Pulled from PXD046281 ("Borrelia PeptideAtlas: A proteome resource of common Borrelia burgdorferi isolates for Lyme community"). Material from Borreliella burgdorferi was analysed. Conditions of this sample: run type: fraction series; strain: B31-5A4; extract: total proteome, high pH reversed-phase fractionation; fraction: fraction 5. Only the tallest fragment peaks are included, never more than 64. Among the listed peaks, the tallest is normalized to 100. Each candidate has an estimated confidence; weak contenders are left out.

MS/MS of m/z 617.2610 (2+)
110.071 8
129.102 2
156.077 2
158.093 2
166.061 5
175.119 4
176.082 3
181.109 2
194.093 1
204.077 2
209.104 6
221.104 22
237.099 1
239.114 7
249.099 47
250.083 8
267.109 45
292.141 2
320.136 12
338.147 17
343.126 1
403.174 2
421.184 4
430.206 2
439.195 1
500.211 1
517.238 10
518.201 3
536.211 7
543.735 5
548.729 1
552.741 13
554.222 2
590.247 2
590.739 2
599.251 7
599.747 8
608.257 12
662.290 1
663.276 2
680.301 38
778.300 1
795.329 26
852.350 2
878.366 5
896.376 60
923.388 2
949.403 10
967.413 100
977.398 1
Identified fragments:
175.119 y1 +R
249.099 b2 +(pyro)-EH
320.136 b3 +A
421.184 b4 +T
536.211 b5 +D
158.093 y1-17
430.206 y4-18
517.238 y5-18
680.301 y6-18
795.329 y7-18
896.376 y8-18
967.413 y9-18
552.741 y10-18^2
403.174 b4-18
518.201 b5-18
221.104 a2
292.141 a3
608.257 parent-18^2
181.109 internal-HA-28
209.104 internal-HA
110.071 imm H
Proposed peptide: (pyro)-EHATDYSN(deam)ASR - good, 85%; else (pyro)-EHATDYSNASR via the M+1 peak - speculative, 10%
Deamidation and a 13C precursor both add about 1 Da.
Molecular formula: C50H72N16O21 | Intensity explained: 72% | Bonds covered: 5 of 10 | Observed mass: 1232.507 Da | Order taken from the database: E1-H2, Y6-S10